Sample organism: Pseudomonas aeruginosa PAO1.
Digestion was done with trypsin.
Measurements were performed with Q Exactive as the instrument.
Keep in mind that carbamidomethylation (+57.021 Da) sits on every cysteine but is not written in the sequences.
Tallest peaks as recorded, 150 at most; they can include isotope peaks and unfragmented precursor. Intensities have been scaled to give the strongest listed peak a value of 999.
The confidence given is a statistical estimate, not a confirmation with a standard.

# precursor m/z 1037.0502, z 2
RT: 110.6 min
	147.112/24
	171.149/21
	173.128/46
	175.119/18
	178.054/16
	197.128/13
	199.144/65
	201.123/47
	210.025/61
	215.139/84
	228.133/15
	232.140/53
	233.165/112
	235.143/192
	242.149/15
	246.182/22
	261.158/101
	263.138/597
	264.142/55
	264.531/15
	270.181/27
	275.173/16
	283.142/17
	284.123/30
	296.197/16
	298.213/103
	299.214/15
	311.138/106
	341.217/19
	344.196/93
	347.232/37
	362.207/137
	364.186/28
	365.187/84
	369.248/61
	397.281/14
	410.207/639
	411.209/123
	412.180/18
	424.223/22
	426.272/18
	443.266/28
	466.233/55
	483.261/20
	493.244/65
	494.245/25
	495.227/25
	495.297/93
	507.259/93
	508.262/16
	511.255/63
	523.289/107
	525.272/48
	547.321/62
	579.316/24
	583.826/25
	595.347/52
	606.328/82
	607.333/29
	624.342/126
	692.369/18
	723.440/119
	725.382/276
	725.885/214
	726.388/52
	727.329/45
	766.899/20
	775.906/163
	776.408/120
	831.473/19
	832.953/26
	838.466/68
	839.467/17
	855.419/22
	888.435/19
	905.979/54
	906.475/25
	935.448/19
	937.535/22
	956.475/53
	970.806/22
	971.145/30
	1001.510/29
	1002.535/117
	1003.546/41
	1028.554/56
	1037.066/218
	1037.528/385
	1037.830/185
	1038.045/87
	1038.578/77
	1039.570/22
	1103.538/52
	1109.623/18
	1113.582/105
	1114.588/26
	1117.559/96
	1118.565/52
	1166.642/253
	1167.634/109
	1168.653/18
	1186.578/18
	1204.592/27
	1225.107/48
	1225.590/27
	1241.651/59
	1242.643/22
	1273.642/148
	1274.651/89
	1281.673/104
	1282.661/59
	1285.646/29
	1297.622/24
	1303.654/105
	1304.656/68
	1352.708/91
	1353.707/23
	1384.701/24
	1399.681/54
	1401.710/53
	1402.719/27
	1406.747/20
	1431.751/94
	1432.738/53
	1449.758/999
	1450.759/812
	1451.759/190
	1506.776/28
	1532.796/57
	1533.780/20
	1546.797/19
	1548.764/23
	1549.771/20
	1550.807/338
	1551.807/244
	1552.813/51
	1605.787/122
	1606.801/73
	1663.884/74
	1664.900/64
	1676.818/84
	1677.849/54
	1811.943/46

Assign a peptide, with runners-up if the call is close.
VYFITPADGATVDKTFTVK - almost certain

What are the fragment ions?
147.112 = y(1); 173.128 = int. TV-28; 197.128 = int. IT-18; 201.123 = int. TV; 215.139 = int. IT; 233.165 = int. FI-28; 235.143 = a(2); 246.182 = y(2); 261.158 = int. FI; 263.138 = b(2); 264.142 = b(2) isotope; 283.142 = int. YF-28; 284.123 = int. PAD; 311.138 = int. YF; 344.196 = int. FIT-18; 347.232 = y(3); 362.207 = int. FIT; 410.207 = b(3); 411.209 = b(3) isotope; 412.180 = int. PADGA; 424.223 = int. YFI; 495.297 = a(4); 523.289 = b(4); 525.272 = int. YFIT; 583.826 = y(11)^2; 595.347 = y(5); 606.328 = b(5)-18; 607.333 = b(5)-18 isotope; 624.342 = b(5); 723.440 = y(6); 725.382 = y(14)^2; 725.885 = y(14)^2 isotope; 726.388 = y(14)^2 2nd isotope; 766.899 = y(15)-18^2; 775.906 = y(15)^2; 776.408 = y(15)^2 isotope; 838.466 = y(7); 839.467 = y(7) isotope; 855.419 = b(16)-17^2; 905.979 = y(17)^2; 906.475 = y(17)^2 isotope; 937.535 = y(8); 1109.623 = y(10); 1166.642 = y(11); 1281.673 = y(12); 1352.708 = y(13); 1353.707 = y(13) isotope; 1431.751 = y(14)-18; 1449.758 = y(14); 1450.759 = y(14) isotope; 1451.759 = y(14) 2nd isotope; 1532.796 = y(15)-18; 1533.780 = y(15)-17; 1550.807 = y(15); 1551.807 = y(15) isotope; 1552.813 = y(15) 2nd isotope; 1663.884 = y(16); 1664.900 = y(16) isotope

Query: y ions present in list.
y1, y2, y3, y5, y6, y7, y8, y10, y11, y12, y13, y14, y15, y16 and y17.

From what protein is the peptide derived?
DUF4399 domain-containing protein (PA0315, Q9I6H6), residues 37 to 55.